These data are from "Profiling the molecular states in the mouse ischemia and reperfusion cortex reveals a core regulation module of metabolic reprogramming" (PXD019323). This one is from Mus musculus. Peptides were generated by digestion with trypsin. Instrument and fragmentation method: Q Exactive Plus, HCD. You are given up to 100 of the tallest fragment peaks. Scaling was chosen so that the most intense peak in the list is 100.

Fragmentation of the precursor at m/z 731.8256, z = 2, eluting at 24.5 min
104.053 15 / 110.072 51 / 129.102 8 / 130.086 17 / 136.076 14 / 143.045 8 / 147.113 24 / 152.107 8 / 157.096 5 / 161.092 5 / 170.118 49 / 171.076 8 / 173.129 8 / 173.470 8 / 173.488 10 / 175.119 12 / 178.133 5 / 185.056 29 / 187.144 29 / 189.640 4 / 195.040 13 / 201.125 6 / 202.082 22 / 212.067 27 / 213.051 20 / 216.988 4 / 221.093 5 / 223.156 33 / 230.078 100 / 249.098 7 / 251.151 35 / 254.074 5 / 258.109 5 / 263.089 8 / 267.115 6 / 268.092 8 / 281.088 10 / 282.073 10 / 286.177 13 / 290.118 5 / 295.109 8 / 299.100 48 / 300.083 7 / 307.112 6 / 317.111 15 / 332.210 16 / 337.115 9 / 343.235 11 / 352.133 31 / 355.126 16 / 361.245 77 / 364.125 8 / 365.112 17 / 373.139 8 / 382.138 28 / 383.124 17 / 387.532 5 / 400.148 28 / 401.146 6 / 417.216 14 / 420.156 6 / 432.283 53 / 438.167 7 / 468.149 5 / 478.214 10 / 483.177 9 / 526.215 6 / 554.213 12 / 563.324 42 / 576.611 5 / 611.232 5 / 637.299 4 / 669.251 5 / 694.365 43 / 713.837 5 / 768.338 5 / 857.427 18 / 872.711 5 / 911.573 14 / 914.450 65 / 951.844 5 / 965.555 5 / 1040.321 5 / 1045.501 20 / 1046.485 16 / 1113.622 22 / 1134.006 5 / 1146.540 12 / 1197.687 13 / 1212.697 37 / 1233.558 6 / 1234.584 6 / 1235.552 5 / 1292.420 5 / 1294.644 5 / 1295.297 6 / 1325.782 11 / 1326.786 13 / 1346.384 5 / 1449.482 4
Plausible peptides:
1. DNSTMGYMMAK[+86.0368]K: 90%
PTMs: hydroxyisobutyrylation on K11
Formula: C60H99N15O21S3
Precursor error: +4.4 ppm
Bonds covered: 10 of 11
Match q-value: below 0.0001
Protein: Heat shock protein HSP 90-beta (Hsp90ab1, P11499)
Location: 613-624
Protein's organism: Mus musculus
Precursor neutral mass: 1461.637 Da
Residues the ladder does not order: D1-N2
Fragment matches: 104.053 = imm M, 129.102 = y1-H2O, 130.086 = y1-NH3, 136.076 = imm Y, 147.113 = y1, 202.082 = a2, 212.067 = b2-H2O, 213.051 = b2-NH3, 221.093 = int GY, 230.078 = b2, 263.089 = int MM, 267.115 = int YM-CO, 286.177 = int AK[+86.0368], 290.118 = int TMG, 295.109 = int YM, 299.100 = b3-H2O, 300.083 = b3-NH3, 317.111 = b3, 343.235 = y2-H2O, 352.133 = int MGY, 361.245 = y2, 400.148 = b4-H2O, 417.216 = int MAK[+86.0368], 432.283 = y3, 483.177 = int MGYM, 563.324 = y4, 694.365 = y5, 857.427 = y6, 914.450 = y7, 1045.501 = y8, 1146.540 = y9